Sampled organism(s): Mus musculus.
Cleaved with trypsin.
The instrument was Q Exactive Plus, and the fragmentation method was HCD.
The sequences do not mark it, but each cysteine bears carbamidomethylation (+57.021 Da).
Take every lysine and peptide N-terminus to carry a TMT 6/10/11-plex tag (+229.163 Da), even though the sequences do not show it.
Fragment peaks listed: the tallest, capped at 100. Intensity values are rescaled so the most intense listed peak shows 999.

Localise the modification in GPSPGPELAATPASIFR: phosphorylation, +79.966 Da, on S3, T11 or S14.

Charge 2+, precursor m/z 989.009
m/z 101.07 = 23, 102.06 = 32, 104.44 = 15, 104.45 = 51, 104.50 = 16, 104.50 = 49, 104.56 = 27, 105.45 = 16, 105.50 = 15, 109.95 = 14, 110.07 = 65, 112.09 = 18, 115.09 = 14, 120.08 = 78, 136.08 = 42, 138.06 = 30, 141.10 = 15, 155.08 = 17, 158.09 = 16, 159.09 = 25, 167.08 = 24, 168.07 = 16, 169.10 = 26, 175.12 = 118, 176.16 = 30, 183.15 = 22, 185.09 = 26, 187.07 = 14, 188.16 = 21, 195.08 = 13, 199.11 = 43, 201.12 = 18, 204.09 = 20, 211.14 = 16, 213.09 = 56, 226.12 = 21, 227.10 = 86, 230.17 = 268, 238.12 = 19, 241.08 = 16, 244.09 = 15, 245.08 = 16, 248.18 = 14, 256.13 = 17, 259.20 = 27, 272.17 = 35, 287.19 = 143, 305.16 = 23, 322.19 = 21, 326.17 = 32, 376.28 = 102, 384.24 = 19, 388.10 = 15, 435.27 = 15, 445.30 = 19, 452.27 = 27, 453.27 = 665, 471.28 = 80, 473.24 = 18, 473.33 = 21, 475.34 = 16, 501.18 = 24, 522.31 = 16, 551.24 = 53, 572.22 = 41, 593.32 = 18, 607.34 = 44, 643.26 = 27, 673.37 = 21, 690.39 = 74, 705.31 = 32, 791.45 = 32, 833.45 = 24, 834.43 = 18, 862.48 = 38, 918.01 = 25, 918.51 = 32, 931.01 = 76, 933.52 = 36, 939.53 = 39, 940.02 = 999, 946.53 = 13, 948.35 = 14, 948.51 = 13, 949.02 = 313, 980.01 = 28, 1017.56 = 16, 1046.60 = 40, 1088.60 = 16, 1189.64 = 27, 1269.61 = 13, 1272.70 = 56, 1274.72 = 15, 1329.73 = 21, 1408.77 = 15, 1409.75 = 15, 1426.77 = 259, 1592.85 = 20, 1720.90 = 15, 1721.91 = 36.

GPS(+79.97)PGPELAATPASIFR, modified at S3. There is a fit between b3 at 551.24, y12 at 1272.70 and y14 at 1426.77 and S3, and none between b3 at 551.24, y12 at 1272.70 and y14 at 1426.77 and T11. The assignment to S3 agrees with y6 at 690.39, y12 at 1272.70 and y14 at 1426.77, while the assignment to S14 does not.

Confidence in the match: 0.99
Labelled peaks:
- 175.12: y1 +R
- 322.19: y2 +F
- 435.27: y3 +I
- 522.31: y4 +S
- 690.39: y6 +PA
- 791.45: y7 +T
- 862.48: y8 +A
- 933.52: y9 +A
- 1046.60: y10 +L
- 1272.70: y12 +PE
- 1329.73: y13 +G
- 1426.77: y14 +P
- 287.19: b1 +G
- 384.24: b2 +P
- 551.24: b3 +S(+79.97)
- 705.31: b5 +PG
- 158.09: y1-NH3
- 305.16: y2-NH3
- 673.37: y6-NH3
- 1408.77: y14-H2O
- 1409.75: y14-NH3
- 1592.85: y16-H3PO4
- 453.27: b3-H3PO4
- 607.34: b5-H3PO4
- 833.45: b7-H3PO4
- 946.53: b8-H3PO4
- 1017.56: b9-H3PO4
- 1088.60: b10-H3PO4
- 1189.64: b11-H3PO4
- 1269.61: b11-H2O
- 259.20: a1
- 940.02: p-H3PO4++
- 980.01: p-H2O++
- 141.10: internal-PA-CO
- 155.08: internal-PG
- 169.10: internal-PA
- 199.11: internal-TP
- 201.12: internal-SI
- 227.10: internal-PE
- 238.12: internal-PAS-H2O
- 256.13: internal-PAS
- 102.06: E immonium
- 112.09: R-NH3 immonium
- 120.08: F immonium
- 230.17: whole tag